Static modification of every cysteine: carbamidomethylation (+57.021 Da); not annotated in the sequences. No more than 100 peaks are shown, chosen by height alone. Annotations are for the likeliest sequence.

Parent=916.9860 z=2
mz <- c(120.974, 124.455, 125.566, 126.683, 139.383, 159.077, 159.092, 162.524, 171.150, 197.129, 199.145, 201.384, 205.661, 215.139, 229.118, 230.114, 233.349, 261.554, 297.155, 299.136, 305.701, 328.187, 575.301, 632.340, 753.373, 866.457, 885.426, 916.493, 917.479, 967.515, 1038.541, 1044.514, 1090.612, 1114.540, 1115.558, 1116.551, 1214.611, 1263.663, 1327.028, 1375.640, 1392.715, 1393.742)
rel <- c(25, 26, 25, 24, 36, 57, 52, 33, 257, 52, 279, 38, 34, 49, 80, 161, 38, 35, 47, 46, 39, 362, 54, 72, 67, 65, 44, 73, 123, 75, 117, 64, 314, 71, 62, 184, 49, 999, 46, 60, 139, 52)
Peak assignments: 753.373 -> y6; 1038.541 -> y9; 1263.663 -> y11; 632.340 -> y11^2+; 1392.715 -> y12; 199.145 -> b2; 328.187 -> b3; 866.457 -> b8; 967.515 -> b9; 575.301 -> y10-17^2+; 171.150 -> a2; 197.129 -> TL-18 internal; 215.139 -> TL internal; 229.118 -> VE internal; 297.155 -> PQA internal
Possible identities:
1. VVEIEPQATLQSIYDK 0.99
Molecular formula: C82H133N19O28
Monoisotopic mass: 1831.9567 Da
Precursor mass error: +0.4 ppm
Explained intensity: 60%
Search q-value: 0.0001
From protein: NEDD8-activating enzyme E1 catalytic subunit (LOC113506420, A0A7E5WX37)
Residues: 352-367
Taxon: Trichoplusia ni
Order not fixed by the main ion series: P6-Q7, Q11-K16

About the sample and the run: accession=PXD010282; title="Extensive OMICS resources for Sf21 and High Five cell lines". The study's record names Spodoptera frugiperda and Trichoplusia ni. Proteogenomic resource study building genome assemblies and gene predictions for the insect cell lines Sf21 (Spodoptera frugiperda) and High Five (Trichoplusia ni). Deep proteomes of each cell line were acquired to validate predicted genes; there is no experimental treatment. Recorded for this sample: strain: High Five; material: cells; extract: tryptic peptides, high pH reversed-phase prefractionated; method: MaxQuant Andromeda peak list, HCD FTMS. Cleaved with trypsin. Fragments with a clear isotope pattern were recalculated as singly charged ions.